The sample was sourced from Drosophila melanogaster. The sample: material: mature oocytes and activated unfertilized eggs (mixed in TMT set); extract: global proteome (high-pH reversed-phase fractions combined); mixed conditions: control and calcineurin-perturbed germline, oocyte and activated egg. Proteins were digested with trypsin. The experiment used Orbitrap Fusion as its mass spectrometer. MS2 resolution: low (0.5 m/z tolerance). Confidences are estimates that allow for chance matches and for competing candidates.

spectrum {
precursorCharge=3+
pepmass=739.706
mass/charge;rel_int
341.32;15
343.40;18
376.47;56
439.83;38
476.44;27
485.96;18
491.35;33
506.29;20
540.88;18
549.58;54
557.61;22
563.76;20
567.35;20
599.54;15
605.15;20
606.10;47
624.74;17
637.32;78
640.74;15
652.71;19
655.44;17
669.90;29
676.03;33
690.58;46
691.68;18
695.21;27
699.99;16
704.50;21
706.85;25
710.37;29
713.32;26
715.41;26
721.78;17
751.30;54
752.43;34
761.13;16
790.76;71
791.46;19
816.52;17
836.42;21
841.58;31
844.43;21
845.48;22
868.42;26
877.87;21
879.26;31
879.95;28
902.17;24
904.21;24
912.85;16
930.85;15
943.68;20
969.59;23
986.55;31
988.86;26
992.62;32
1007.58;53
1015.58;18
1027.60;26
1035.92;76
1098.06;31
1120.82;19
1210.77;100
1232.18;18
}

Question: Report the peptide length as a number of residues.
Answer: Length: 16 residues.

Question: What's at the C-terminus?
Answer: The residue is glutamine (Q).

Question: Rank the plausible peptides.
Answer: [TMT6plex]-IQQNQQQIQQNPMMMQ (0.90)

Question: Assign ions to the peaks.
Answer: [(637.32, "y5"), (751.30, "y6"), (879.26, "y7"), (1007.58, "y8"), (343.40, "b1"), (599.54, "b3"), (713.32, "b4"), (841.58, "b5"), (969.59, "b6"), (1210.77, "b8"), (606.10, "b8++"), (669.90, "b9++"), (790.76, "b11++"), (1035.92, "b15++"), (752.43, "y6 M+1")]

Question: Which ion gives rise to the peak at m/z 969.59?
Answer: m/z 969.59 corresponds to b6, i.e. the first 6 residues (IQQNQQ), charge 1+.

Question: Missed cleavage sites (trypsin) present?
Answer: None.

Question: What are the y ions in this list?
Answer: y5, y6, y7 and y8.